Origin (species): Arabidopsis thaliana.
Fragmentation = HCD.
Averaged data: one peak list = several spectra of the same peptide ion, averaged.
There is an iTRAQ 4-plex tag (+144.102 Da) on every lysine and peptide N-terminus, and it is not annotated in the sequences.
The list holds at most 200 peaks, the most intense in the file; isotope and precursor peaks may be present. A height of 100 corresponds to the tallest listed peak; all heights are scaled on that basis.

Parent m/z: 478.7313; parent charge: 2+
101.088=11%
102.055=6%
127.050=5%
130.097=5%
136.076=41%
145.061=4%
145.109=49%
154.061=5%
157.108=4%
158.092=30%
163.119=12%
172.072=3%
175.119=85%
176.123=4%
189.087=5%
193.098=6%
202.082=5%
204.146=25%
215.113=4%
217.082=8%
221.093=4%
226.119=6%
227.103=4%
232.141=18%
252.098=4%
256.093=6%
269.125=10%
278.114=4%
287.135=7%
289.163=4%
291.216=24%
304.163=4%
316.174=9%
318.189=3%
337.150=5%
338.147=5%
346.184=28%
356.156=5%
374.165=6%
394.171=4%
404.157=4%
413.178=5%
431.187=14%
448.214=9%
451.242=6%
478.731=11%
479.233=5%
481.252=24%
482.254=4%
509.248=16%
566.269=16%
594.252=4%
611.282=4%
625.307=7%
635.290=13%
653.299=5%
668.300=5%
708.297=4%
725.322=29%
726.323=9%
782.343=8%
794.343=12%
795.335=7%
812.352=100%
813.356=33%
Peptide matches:
1. SGGYGSER (confident, 99%)
Calculated mass: 955.4481 Da
Intensity explained: 65%
Bonds covered: 7 of 7
From protein: 29 kDa ribonucleoprotein, chloroplastic (CP29A, Q43349)
Position in protein: 191-198
Residues whose order the peaks leave open: none
Labelled peaks:
175.119 → y1+
304.163 → y2+
448.214 → y4+
611.282 → y5+
668.300 → y6+
725.322 → y7+
232.141 → b1+
289.163 → b2+
346.184 → b3+
509.248 → b4+
566.269 → b5+
653.299 → b6+
782.343 → b7+
157.108 → y1-H2O+
158.092 → y1-NH3+
287.135 → y2-NH3+
374.165 → y3-NH3+
431.187 → y4-NH3+
594.252 → y5-NH3+
708.297 → y7-NH3+
635.290 → b6-H2O+
204.146 → a1+
318.189 → a3+
481.252 → a4+
625.307 → a6+
478.731 → p++
127.050 → int. GS-H2O
145.061 → int. GS
189.087 → int. SE-CO
193.098 → int. GY-CO
217.082 → int. SE
221.093 → int. GY
278.114 → int. GGY
102.055 → imm(E)
136.076 → imm(Y)
145.109 → whole tag
176.123 → y1+ 13C
479.233 → p++ 13C
482.254 → a4+ 13C
726.323 → y7+ 13C